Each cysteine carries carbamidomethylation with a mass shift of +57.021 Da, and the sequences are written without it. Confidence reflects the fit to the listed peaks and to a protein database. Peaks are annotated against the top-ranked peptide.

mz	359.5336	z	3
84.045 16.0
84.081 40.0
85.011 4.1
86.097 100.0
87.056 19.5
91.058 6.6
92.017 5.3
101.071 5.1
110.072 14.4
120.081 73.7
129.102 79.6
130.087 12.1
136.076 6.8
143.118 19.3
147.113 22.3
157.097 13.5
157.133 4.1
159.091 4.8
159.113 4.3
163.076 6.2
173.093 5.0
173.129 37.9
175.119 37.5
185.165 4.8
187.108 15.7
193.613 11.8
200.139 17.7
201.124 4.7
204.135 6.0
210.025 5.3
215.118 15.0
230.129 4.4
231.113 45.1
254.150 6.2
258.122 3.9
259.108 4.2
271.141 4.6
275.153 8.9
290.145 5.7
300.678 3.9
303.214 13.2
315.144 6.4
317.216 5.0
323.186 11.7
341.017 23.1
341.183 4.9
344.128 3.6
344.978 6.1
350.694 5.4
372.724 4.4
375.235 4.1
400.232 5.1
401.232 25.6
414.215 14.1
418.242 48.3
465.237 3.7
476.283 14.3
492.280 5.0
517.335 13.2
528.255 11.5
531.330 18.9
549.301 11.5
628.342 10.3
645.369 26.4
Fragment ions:
147.113	y1 +K
303.214	y2 +R
418.242	y3 +N[Deamidated]
531.330	y4 +L
645.369	y5 +N
323.186	y5^2
372.724	y6^2 +V
401.232	y7^2 +G
129.102	y1-H2O
130.087	y1-NH3
400.232	y3-H2O
628.342	y5-NH3
258.122	b2-H2O
259.108	b2-NH3
315.144	b3-H2O
414.215	b4-H2O
528.255	b5-H2O
101.071	a1
157.097	int GV
271.141	int GVN
84.045	Q-NH3 immonium
84.081	K-NH3 immonium
86.097	L/I immonium
87.056	N immonium
120.081	F immonium
Plausible peptides:
  QFGVNLN[Deamidated]RK [99%]
Modified residues: deamidation on N7; Chemical formula: C47H77N15O14; Calculated monoisotopic mass: 1075.5774 Da; Error: +1.4 ppm; Bonds covered: 7 of 8; From protein: Small ribosomal subunit protein uS17 (RpS11, Q0E9B6); Organism: Drosophila melanogaster; Order not shown by the fragments: Q1-F2

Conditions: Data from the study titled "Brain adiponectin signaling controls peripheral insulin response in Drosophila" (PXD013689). This one is from Drosophila melanogaster. Sample details: material: whole larvae lysate; extract: anti-Myc immunoprecipitation. Protease for the digest: trypsin. The peptides were measured on Q Exactive.